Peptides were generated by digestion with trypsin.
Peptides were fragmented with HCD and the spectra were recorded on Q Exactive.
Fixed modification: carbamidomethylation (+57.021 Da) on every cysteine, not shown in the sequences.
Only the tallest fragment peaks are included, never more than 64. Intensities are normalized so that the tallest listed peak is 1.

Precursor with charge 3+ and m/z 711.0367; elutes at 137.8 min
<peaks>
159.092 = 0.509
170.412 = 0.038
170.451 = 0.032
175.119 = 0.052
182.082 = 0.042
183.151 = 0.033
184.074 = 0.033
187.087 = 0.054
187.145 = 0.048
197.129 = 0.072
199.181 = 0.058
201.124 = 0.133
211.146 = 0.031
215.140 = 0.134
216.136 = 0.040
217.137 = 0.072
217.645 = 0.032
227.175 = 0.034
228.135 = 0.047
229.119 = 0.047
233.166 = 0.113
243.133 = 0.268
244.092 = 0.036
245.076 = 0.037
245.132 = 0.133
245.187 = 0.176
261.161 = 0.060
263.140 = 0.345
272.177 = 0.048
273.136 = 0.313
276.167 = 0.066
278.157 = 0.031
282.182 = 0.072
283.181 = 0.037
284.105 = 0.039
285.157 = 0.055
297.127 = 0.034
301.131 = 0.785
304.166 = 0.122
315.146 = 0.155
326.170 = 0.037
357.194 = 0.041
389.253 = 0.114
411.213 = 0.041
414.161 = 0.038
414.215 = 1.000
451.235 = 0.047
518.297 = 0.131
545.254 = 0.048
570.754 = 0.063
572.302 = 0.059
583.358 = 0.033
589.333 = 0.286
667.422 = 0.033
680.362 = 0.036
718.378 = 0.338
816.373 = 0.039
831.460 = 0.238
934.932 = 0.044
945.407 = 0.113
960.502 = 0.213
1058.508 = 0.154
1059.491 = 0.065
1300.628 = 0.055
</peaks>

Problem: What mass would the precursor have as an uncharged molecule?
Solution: 2130.088 Da = 3 × (m/z − 1.00728).

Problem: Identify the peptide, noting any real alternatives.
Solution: SKENLEDEILELEAEITR (confident, 99%)

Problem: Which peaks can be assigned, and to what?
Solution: 175.119 is y(1), 216.136 is b(2), 276.167 is y(2), 389.253 is y(3), 518.297 is y(4), 572.302 is b(5), 589.333 is y(5), 718.378 is y(6), 816.373 is b(7), 831.460 is y(7), 945.407 is b(8), 960.502 is y(8), 1058.508 is b(9), 1300.628 is b(11)

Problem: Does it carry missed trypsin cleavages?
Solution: Missed cleavages: 1; C-terminal to K2.

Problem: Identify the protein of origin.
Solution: Dynamin-type G domain-containing protein (NEMVEDRAFT_v1g101013, A7S1L1), residues 704 to 721.